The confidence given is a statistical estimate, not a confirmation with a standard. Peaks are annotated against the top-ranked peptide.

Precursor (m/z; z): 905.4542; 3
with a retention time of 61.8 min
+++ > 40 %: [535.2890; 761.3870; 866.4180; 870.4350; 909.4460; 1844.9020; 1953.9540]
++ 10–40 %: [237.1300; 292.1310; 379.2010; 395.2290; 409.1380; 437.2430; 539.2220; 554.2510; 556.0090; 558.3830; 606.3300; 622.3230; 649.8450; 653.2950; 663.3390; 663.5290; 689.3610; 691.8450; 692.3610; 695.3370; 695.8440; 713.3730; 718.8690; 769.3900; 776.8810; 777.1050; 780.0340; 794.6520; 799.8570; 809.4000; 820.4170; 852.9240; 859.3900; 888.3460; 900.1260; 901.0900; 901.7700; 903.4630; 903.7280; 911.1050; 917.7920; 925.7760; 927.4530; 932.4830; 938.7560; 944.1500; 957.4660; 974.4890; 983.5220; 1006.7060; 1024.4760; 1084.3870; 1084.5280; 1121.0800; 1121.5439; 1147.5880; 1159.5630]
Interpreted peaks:
379.2010 y(3) +TMK
535.2890 y(5) +GV
606.3300 y(6) +A
769.3900 y(7) +Y
870.4350 y(8) +T
983.5220 y(9) +I
695.3370 y(13)++
1953.9540 y(18)
761.3870 b(7)
1084.5280 b(10) +PPE
663.3390 b(12)++ +LQ
691.8450 b(13)++ +G
866.4180 b(16)++ +ADY
1844.9020 b(17) +I
1159.5630 b(22)-H2O++
292.1310 internal YAG
Putative IDs:
1. TYN(deam)GKPVPPELQGADYITYAGVTMK [0.80]

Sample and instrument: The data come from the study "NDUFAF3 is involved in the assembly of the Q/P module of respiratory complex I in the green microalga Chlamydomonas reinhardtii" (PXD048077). The sample comes from Chlamydomonas reinhardtii. Sample conditions: material: purified mitochondria; extract: immunoprecipitation eluate. Proteins were proteolysed with trypsin. Mass spectrometer: Q Exactive.